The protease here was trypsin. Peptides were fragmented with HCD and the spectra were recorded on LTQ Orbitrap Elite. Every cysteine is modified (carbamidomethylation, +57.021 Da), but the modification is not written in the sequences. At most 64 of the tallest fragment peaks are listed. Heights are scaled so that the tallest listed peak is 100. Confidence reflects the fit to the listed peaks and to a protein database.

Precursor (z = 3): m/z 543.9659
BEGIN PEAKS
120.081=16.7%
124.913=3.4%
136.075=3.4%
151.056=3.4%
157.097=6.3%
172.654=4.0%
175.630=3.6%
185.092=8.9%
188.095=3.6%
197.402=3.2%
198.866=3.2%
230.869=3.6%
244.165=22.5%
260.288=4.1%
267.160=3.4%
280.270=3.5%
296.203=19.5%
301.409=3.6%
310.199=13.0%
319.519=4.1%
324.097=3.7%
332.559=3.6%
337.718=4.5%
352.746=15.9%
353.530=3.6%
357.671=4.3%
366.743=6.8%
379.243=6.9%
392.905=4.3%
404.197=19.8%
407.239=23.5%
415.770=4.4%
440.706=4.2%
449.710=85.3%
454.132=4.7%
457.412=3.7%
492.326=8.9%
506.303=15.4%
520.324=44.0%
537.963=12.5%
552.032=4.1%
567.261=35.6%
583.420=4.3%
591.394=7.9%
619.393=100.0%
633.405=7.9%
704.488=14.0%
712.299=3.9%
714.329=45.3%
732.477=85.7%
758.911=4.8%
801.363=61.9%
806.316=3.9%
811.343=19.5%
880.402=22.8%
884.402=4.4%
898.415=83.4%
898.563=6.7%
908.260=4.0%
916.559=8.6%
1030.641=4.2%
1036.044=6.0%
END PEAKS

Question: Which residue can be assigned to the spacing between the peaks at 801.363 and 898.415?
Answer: Difference 97.052, in line with proline (P) (residue mass 97.053).

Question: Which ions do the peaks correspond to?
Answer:
244.165,y(2) +PK
404.197,y(3) +C
567.261,y(4) +Y
714.329,y(5) +F
357.671,y(5)^2+
801.363,y(6) +S
898.415,y(7) +P
449.710,y(7)^2+
758.911,y(13)^2+
407.239,b(4)
520.324,b(5) +I
619.393,b(6) +V
310.199,b(6)^2+
732.477,b(7) +L
366.743,b(7)^2+
916.559,b(9) +PS
880.402,y(7)-18
440.706,y(7)-18^2+
379.243,a(4)
591.394,a(6)
537.963,precursor-18^3+
157.097,internal GV
185.092,internal PS
120.081,imm. F
136.075,imm. Y

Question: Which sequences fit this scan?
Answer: IGVHIVLPSFYCPK, confident

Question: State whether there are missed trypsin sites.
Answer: No.